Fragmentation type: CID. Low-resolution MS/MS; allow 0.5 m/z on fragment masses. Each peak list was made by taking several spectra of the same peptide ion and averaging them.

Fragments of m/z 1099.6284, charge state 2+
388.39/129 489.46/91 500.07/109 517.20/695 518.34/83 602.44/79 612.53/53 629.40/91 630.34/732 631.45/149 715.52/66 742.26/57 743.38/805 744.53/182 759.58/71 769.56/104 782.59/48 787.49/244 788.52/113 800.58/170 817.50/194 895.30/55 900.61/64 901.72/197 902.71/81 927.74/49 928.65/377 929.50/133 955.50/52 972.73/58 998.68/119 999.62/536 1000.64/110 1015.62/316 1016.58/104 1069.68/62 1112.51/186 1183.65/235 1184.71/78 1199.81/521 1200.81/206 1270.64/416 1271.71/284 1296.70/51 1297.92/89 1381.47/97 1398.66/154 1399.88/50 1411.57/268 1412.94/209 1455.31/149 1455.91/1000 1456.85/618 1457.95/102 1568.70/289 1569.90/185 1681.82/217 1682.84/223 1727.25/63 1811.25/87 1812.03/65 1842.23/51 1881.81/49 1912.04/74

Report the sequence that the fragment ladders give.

A precursor at m/z 1099.6284 with charge 2+ means a neutral mass of 2197.242 Da.

The y series is read from the C-terminus and starts from water plus a proton (19.018):
y ion 787.49: +768.47 = unidentified residues
y ion 901.72: +114.23 = N
y ion 1015.62: +113.90 = N
y ion 1199.81: +184.19 = possibly A + L/I, or P + S (order not shown)
y ion 1270.64: +70.83 = A
y ion 1398.66: +128.02 = Q
y ion 1455.91: +57.25 = G
y ion 1568.70: +112.79 = L/I
y ion 1681.82: +113.12 = L/I
y ion 1881.81: +199.99 = possibly A + E, or C + P, or L/I + S, or T + V (order not shown)
How far from the last y ion to MH+? 316.44 = S with the terminal +229.16

b ions in order from the N-terminus, measured from a proton (1.007):
b2 388.39: +387.38 = possibly A + S, or G + T, after taking off the terminal +229.16 (order not shown)
b3 517.20: +128.81 = E
b4 630.34: +113.14 = L/I
b5 743.38: +113.04 = L/I
b6 800.58: +57.20 = G
b7 928.65: +128.07 = Q
b8 999.62: +70.97 = A
b9 1112.51: +112.89 = L/I
b10 1183.65: +71.14 = A
b11 1297.92: +114.27 = N
b12 1411.57: +113.65 = N
From the end of the b ladder to the whole peptide (MH+, less water): 768.67 = unidentified residues

Given the precursor mass, the b ion at 388.39 and the y ion at 1881.81 break bonds that are 70.94 apart: A

The steps fix (+229.16)-SAELLGQALANN(768.47 Da), where a mass stands for residues that they leave open. Mass does not tell L from I, so L stands for either.

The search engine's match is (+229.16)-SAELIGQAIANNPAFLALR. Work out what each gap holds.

The gap of 768.47 is PAFLALR, calculated 768.465.
The peptide's calculated mass is 2197.242 Da.

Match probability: 0.99
Ions assigned:
| m/z | ion |
|---|---|
| 388.39 | b2+ |
| 489.46 | a3+ |
| 517.20 | b3+ |
| 518.34 | b3+ iso1 |
| 612.53 | b4-H2O+ |
| 630.34 | b4+ |
| 631.45 | b4+ iso1 |
| 715.52 | a5+ |
| 743.38 | b5+ |
| 744.53 | b5+ iso1 |
| 769.56 | y7-H2O+ |
| 782.59 | b6-H2O+ |
| 787.49 | y7+ |
| 788.52 | y7+ iso1 |
| 800.58 | b6+ |
| 900.61 | a7+ |
| 901.72 | y8+ |
| 902.71 | y8+ iso1 |
| 928.65 | b7+ |
| 929.50 | b7+ iso1 |
| 999.62 | b8+ |
| 1000.64 | b8+ iso1 |
| 1015.62 | y9+ |
| 1016.58 | y9+ iso1 |
| 1069.68 | y10-NH3+ |
| 1112.51 | b9+ |
| 1183.65 | b10+ |
| 1184.71 | b10+ iso1 |
| 1199.81 | y11+ |
| 1200.81 | y11+ iso1 |
| 1270.64 | y12+ |
| 1271.71 | y12+ iso1 |
| 1297.92 | b11+ |
| 1398.66 | y13+ |
| 1411.57 | b12+ |
| 1455.91 | y14+ |
| 1456.85 | y14+ iso1 |
| 1568.70 | y15+ |
| 1569.90 | y15+ iso1 |
| 1681.82 | y16+ |
| 1682.84 | y16+ iso1 |
| 1881.81 | y18+ |